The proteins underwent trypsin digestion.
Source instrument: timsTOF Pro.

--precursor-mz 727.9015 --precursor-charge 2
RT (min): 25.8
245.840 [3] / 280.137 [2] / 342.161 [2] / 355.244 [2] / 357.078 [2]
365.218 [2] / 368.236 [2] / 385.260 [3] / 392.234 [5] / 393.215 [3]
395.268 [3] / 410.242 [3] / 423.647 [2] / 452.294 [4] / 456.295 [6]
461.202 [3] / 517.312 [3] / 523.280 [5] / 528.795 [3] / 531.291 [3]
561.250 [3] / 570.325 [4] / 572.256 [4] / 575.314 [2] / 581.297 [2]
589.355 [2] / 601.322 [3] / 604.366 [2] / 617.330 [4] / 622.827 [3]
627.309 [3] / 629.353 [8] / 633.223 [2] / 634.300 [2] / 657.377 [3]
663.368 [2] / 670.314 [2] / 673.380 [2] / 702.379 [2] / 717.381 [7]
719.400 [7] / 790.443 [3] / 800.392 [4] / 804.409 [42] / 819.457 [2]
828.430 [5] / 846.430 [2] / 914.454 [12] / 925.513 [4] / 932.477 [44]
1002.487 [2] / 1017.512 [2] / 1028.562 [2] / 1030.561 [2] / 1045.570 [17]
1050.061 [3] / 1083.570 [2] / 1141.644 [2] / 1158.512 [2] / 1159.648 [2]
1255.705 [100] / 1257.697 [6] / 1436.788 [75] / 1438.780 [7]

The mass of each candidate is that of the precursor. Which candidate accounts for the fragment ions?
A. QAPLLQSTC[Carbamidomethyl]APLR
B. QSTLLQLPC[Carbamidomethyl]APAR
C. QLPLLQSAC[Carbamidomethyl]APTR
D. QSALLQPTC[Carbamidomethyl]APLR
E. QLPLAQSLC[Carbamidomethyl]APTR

QAPLLQSTC[Carbamidomethyl]APLR, choice A. Ion matches (b and y): 8 for A, 0 for B, 1 for C, 3 for D and 4 for E.

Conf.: 99%
Matched peaks: y11 1255.705, y8 932.477, y7 804.409, y9 1045.570, y8-18 914.454, prec-17(2+) 719.400, y6 717.381, y4 456.295, y9(2+) 523.280, b4-18 392.234, internal-PLLQ 452.294, y3 385.260, b4 410.242, b4-17 393.215, internal-APLL 395.268, b3-17 280.137, y3-17 368.236